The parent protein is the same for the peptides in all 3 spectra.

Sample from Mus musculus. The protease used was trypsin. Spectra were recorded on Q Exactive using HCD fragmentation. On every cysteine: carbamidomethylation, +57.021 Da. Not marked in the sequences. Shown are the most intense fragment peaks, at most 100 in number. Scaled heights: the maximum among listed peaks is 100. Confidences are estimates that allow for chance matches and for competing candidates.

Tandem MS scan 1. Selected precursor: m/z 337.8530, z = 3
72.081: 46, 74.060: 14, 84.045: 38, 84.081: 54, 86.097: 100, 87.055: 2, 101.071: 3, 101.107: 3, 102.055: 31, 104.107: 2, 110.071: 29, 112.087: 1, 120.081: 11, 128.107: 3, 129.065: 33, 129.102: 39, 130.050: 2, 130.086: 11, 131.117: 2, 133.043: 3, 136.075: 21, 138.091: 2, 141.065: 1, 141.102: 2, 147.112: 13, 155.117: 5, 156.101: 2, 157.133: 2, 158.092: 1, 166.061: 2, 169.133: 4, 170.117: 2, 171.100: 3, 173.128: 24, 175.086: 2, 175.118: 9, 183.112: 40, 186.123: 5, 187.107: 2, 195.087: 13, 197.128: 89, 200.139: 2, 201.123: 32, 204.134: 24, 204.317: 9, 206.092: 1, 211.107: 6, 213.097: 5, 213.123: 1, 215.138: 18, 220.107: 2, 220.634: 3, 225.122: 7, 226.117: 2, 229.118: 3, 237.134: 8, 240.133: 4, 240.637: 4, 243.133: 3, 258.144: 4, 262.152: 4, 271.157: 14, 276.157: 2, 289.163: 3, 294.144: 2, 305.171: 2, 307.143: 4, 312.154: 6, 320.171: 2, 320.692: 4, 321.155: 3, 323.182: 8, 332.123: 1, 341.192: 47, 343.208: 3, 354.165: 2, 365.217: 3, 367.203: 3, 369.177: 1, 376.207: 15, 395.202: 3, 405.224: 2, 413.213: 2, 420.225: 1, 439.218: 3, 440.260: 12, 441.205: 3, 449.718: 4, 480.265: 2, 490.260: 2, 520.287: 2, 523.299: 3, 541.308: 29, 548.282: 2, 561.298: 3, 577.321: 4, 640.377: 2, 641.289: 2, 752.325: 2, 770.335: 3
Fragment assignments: y1 at 147.112, y1²⁺ at 74.060, y2 at 204.134, y3 at 341.192, y3²⁺ at 171.100, y4 at 440.260, y4²⁺ at 220.634, y5 at 541.308, y5²⁺ at 271.157, y6 at 640.377, y6²⁺ at 320.692, b2 at 243.133, y1-H2O at 129.102, y1-NH3 at 130.086, y2-H2O at 186.123, y2-NH3 at 187.107, y3-H2O at 323.182, y5-H2O at 523.299, y5-H2O²⁺ at 262.152, y7-H2O²⁺ at 376.207, b2-H2O at 225.122, b3-H2O at 354.165, a1 at 102.055, a2 at 215.138, VT-CO internal at 173.128, VT-H2O internal at 183.112, HG internal at 195.087, VT internal at 201.123, EV-H2O internal at 211.107, EV internal at 229.118, VH internal at 237.134, TVHG internal at 395.202, V immonium at 72.081, E-H2O immonium at 84.045, K-NH3 immonium at 84.081, L/I immonium at 86.097, K immonium at 101.107, H immonium at 110.071
Likeliest peptide: EIEVTVHGK
Match confidence: high

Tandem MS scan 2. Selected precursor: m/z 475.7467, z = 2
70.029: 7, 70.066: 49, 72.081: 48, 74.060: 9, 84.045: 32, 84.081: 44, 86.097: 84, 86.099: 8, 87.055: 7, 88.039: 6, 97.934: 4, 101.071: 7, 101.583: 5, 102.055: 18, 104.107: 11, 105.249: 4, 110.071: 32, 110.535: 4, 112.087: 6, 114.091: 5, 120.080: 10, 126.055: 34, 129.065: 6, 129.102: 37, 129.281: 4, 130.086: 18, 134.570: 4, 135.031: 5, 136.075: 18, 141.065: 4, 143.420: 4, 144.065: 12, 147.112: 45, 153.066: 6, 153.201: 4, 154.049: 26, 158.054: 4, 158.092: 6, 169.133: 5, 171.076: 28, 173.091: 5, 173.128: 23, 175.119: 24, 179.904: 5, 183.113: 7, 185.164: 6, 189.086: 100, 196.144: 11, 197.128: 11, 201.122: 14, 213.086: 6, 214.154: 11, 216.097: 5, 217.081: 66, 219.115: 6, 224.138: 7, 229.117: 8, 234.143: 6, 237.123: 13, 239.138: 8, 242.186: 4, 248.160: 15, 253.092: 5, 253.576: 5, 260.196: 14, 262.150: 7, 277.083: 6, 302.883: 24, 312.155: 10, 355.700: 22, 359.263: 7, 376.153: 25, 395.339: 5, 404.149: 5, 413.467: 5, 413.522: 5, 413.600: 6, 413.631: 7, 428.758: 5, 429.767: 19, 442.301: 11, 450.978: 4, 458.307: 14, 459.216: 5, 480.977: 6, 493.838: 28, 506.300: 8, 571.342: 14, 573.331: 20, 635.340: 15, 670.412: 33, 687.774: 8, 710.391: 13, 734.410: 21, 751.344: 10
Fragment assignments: y1 at 147.112, y2 at 260.196, y3 at 359.263, y4 at 506.300, y5 at 635.340, y6 at 734.410, b2 at 217.081, y1-H2O at 129.102, y1-NH3 at 130.086, y2-H2O at 242.186, y4-CH4SO at 442.301, y5-CH4SO at 571.342, y6-CH4SO at 670.412, a2 at 189.086, VEM[Oxidation] internal at 376.153, V immonium at 72.081, E-H2O immonium at 84.045, K-NH3 immonium at 84.081, L/I immonium at 86.097, E immonium at 102.055
Likeliest peptide: SEVEM[Oxidation]VIK
Match confidence: high

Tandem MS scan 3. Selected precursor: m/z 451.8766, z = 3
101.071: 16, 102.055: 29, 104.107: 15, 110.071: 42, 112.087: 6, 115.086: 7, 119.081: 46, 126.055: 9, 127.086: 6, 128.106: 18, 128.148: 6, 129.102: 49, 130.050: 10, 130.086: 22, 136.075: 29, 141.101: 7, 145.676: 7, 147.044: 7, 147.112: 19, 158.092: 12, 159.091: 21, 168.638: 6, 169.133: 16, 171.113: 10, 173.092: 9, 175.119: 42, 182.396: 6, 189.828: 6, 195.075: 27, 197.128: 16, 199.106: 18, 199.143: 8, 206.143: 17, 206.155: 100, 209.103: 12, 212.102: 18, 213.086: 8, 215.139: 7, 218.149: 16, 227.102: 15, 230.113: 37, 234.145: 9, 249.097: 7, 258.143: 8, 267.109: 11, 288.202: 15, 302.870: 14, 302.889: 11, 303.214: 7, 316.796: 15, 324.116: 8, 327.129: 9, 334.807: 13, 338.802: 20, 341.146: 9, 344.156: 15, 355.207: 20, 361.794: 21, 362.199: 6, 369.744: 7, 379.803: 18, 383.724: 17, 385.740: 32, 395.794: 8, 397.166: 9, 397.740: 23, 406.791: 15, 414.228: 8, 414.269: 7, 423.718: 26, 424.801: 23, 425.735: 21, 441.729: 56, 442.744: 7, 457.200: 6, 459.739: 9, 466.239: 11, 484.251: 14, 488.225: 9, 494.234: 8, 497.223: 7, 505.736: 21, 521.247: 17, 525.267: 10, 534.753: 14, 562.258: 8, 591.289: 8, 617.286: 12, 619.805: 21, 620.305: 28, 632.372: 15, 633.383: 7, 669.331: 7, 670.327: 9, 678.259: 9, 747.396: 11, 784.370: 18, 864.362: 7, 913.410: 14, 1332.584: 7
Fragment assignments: y1 at 147.112, y2 at 218.149, y3 at 355.207, y4 at 484.251, y5 at 670.327, y6 at 784.370, y7 at 913.410, y8²⁺ at 505.736, b2 at 230.113, b3 at 344.156, y1-H2O at 129.102, y1-NH3 at 130.086, y4-H2O at 466.239, y8-NH3²⁺ at 497.223, b2-H2O at 212.102, b2-NH3 at 213.086, b3-NH3 at 327.129, NPE internal at 341.146, Q immonium at 101.071, E immonium at 102.055, H immonium at 110.071, W immonium at 159.091
Likeliest peptide: TQNPENWEHAK
Match confidence: high

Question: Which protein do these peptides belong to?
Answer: Dystrophin (Dmd, P11531).